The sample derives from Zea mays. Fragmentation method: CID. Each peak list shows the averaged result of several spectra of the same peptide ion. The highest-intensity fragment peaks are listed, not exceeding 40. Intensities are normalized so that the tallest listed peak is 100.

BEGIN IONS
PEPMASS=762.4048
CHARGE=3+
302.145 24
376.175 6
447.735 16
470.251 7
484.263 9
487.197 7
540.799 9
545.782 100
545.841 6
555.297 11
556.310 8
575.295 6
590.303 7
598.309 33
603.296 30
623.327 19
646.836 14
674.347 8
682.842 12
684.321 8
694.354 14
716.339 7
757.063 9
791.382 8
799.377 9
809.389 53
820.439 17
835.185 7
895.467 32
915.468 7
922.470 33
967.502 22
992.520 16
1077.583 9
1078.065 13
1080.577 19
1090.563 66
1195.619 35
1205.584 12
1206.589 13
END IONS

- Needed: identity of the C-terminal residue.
  K = lysine.

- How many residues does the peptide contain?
  Residues: 21.

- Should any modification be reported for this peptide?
  The answer is no.

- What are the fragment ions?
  {"y5": 623.327, "y6 +A": 694.354, "y7 +D": 809.389, "y8 +L": 922.470, "y10 +PA": 1090.563, "y10(2+)": 545.782, "y11 +D": 1205.584, "y11(2+)": 603.296, "y18(2+)": 992.520, "y20(2+) +GL": 1077.583, "b3 +MGL": 302.145, "b5 +PR": 555.297, "b8 +PPA": 820.439, "b9 +F": 967.502, "b9(2+)": 484.263, "b10 +L": 1080.577, "b10(2+)": 540.799, "b11 +D": 1195.619, "b11(2+)": 598.309, "b12(2+) +P": 646.836, "y7-H2O": 791.382, "internal FLD": 376.175, "y11 M+1": 1206.589}

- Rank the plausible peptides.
  1) MGLPRPPAFLDPALDADTIFK (0.99)

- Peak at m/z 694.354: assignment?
  The ion y6 accounts for m/z 694.354: the last 6 residues (ADTIFK), charge 1+.

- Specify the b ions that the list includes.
  b3, b5, b8, b9, b10, b11 and b12.